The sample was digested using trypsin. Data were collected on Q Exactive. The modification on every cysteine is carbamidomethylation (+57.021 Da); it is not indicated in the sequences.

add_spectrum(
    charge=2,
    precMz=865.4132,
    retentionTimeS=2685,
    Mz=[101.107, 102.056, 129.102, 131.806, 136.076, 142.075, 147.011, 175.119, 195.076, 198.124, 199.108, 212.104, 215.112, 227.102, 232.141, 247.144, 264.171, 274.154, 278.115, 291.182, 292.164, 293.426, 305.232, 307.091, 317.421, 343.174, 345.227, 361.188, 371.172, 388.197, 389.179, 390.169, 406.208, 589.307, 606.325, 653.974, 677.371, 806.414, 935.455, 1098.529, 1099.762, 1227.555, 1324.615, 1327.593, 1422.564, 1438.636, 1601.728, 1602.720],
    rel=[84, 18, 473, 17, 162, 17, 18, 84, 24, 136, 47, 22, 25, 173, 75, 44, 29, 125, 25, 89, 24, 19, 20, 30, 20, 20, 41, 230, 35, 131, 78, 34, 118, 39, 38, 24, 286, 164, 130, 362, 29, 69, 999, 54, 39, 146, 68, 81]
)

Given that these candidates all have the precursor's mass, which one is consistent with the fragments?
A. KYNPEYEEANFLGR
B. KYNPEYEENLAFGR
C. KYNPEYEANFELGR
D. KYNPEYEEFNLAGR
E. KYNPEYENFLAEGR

A. Tally of matched b and y ions: 14 for A, 12 for B, 12 for C, 12 for D and 12 for E.

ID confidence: near certain, 99%
Peak identities: a_1 (101.107), E immonium (102.056), Y immonium (136.076), y_1 (175.119), PE-CO internal (199.108), NP internal (212.104), y_2-NH3 (215.112), PE internal (227.102), y_2 (232.141), a_2 (264.171), b_2-H2O (274.154), YN internal (278.115), b_2 (292.164), y_3 (345.227), b_3-H2O (388.197), b_3-NH3 (389.179), b_3 (406.208), y_5-NH3 (589.307), y_5 (606.325), y_6 (677.371), y_7 (806.414), y_8 (935.455), y_9 (1098.529), y_10 (1227.555), y_11 (1324.615), y_12 (1438.636), y_13 (1601.728), y_13 M+1 (1602.720)